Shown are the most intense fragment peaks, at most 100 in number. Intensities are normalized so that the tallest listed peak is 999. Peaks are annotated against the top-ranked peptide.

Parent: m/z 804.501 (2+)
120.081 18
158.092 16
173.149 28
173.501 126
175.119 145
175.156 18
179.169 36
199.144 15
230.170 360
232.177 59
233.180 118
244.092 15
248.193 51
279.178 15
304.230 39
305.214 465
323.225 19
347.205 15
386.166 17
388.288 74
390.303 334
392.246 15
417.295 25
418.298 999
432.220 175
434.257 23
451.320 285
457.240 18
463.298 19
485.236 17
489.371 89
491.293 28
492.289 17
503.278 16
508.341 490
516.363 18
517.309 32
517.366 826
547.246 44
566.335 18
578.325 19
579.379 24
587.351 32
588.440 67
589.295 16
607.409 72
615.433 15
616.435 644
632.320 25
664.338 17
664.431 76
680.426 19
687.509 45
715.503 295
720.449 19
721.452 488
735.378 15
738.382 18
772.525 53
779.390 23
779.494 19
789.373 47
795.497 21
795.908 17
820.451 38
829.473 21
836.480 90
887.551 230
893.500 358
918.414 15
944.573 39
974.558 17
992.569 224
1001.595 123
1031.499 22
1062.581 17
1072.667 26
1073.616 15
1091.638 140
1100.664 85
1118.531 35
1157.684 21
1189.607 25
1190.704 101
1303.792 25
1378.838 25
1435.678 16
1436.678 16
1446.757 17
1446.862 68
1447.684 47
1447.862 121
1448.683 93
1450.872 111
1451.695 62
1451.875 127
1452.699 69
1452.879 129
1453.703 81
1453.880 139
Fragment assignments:
VV internal: 199.144
intact tag: 305.214
a1: 390.303
b1: 418.298
y1: 451.320
a2: 489.371
y2: 508.341
b2: 517.366
a3: 588.440
y3: 607.409
b3: 616.435
y4: 664.431
a4: 687.509
b4: 715.503
y5: 721.452
b5: 772.525
precursor-H2O++: 795.497
y6: 836.480
b6: 887.551
y7: 893.500
b7: 944.573
y8-H2O: 974.558
y8: 992.569
b8: 1001.595
a9: 1072.667
y9: 1091.638
b9: 1100.664
b10: 1157.684
y10: 1190.704
Best hit: (+304.21)-LVVVGDGGVGK(+304.21)
Probability correct: 0.99
Mods: a TMTpro tag on the N-terminus and a TMTpro tag on K11
Molecular formula: C60[13C]14H128N14[15N]4O20
Calculated mass: 1606.9903 Da
Intensity explained: 67%
Bond coverage: 10 of 10
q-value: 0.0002
Observed mass: 1606.987 Da
Residues the ladder does not order: none
Likely interfering peptide: (+304.21)-WSLELEDQER, charge 2, m/z 804.91; its peaks: y1 175.119, y3 432.220, y4 547.246, b2 578.325, y6 789.373, b4 820.451, y7 918.414, y8 1031.499, b6 1062.581, y9 1118.531

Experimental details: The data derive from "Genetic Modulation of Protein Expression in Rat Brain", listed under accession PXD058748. Source species: Rattus norvegicus. The sample: material: whole brain. Proteins were digested with trypsin. Fragmentation: HCD; instrument: Orbitrap Fusion.